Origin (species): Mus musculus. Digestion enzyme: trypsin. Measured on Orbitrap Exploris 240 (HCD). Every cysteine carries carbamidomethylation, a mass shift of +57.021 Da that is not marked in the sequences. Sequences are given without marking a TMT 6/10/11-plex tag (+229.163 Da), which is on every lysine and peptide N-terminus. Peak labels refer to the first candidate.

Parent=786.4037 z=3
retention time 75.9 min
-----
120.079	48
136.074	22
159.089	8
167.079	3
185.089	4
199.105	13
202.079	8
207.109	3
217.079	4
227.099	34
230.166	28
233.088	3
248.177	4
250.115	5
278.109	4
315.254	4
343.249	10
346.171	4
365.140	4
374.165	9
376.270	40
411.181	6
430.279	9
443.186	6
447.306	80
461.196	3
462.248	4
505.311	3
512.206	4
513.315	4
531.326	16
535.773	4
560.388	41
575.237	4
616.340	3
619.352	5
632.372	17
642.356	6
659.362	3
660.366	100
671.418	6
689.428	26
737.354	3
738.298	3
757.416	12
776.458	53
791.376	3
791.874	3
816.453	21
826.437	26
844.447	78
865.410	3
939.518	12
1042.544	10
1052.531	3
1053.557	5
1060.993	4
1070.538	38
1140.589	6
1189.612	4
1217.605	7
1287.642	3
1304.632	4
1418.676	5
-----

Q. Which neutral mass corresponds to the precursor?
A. Applying (m/z − 1.00728) × 3 yields 2356.189 Da.

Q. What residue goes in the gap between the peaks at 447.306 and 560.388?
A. The two peaks differ by 113.082; this matches leucine or isoleucine (L/I), residue mass 113.084.

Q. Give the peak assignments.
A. y1 (376.270); y2 (447.306); y3 (560.388); y4 (689.428); y5 (776.458); y6 (939.518); y7 (1053.557); y8 (1140.589); b1 (343.249); b2 (430.279); b3 (531.326); b4 (660.366); b5 (757.416); b6 (844.447); b8 (1070.538); b9 (1217.605); b10 (1304.632); b11 (1418.676); y4-H2O (671.418); b3-H2O (513.315); b4-H2O (642.356); b6-H2O (826.437); b8-H2O (1052.531); a1 (315.254); a4 (632.372); a6 (816.453); a8 (1042.544); a9 (1189.612); internal PS-H2O (167.079); internal PS (185.089); internal EP-CO (199.105); internal SN (202.079); internal SE (217.079); internal EP (227.099); internal NY-CO (250.115); internal NY (278.109); internal SNY (365.140); internal PEF (374.165); internal EPSP (411.181); internal SPEF (461.196); internal FSNY (512.206); internal PEFSN (575.237); internal PEFSNY (738.298); F immonium (120.079); Y immonium (136.074); cleaved tag (230.166)

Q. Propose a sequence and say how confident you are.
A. LSTEPSPEFSNYSEIAK
Certainty: confident